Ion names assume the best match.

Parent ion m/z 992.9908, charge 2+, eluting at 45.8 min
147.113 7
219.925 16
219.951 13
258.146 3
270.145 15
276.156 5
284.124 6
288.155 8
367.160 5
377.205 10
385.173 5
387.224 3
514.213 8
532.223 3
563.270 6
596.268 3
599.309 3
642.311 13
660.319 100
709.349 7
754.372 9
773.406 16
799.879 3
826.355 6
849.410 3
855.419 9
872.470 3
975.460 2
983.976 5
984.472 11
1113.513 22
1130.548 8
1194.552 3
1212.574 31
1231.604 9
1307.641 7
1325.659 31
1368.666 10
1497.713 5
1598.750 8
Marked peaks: 147.11 y1+, 276.16 y2+, 377.21 y3+, 563.27 y5+, 660.32 y6+, 773.41 y7+, 872.47 y8+, 1130.55 y10+, 1231.60 y11+, 1368.67 y12+, 1497.71 y13+, 1598.75 y14+, 799.88 y14++, 849.41 y15++, 288.16 b3+, 387.22 b4+, 754.37 b7+, 855.42 b8+, 984.47 b9+, 1113.51 b10+, 1212.57 b11+, 1325.66 b12+, 258.15 y2-H2O+, 642.31 y6-H2O+, 270.15 b3-H2O+, 599.31 b6-H2O+, 1194.55 b11-H2O+, 1307.64 b12-H2O+, 983.98 p-H2O++, 284.12 internal PGE, 385.17 internal PGET, 514.21 internal PGETE
Top hit: TSVVTEHTEEVIPGETEK
Estimated confidence: high
Close rivals: -
Chemical formula: C84H137N21O34 | Calculated monoisotopic mass: 1983.9637 Da | Precursor mass error: +1.7 ppm | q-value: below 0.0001 | Measured neutral mass: 1983.967 Da | Order not shown by the fragments: T1-V3, G14-E15

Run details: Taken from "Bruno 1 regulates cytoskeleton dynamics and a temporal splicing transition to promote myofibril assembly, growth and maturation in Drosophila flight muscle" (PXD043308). The sample originates from Drosophila melanogaster. The protease here was trypsin. Fragmentation was carried out by HCD, with Q Exactive HF as the instrument.